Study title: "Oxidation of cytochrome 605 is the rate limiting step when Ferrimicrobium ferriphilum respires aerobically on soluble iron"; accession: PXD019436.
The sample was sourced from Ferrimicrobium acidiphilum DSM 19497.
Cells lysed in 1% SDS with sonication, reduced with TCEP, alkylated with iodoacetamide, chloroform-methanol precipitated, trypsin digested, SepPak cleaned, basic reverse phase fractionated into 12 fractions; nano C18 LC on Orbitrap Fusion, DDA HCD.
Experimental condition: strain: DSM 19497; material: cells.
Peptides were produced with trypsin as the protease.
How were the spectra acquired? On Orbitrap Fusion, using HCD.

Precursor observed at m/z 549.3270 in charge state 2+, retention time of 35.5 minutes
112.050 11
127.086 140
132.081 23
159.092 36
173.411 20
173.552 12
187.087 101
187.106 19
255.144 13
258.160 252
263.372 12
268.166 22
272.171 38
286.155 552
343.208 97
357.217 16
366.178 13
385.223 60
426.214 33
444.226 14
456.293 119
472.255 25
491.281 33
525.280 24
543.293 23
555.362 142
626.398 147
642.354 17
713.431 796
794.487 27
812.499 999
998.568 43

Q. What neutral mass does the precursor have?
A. The expression (m/z − 1.00728) × 2 evaluates to 1096.639 Da.

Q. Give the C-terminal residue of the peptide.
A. The residue is arginine (R).

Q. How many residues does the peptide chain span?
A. Length: 10 residues.

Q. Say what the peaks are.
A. y2 +PR = 272.171 | y3 +A = 343.208 | y4 +L = 456.293 | y5 +V = 555.362 | y6 +A = 626.398 | y7 +S = 713.431 | y7 2+ = 357.217 | y8 +V = 812.499 | y9 +W = 998.568 | b2 +VW = 286.155 | b3 +V = 385.223 | b4 +S = 472.255 | b5 +A = 543.293 | y2-NH3 = 255.144 | y8-H2O = 794.487 | y9-NH3 2+ = 491.281 | b5-H2O = 525.280 | a2 = 258.160 | internal VS = 187.106 | internal WVSA = 444.226 | Imm-W = 159.092

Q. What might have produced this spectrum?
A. VWVSAVLAPR
Assignment confidence: 99%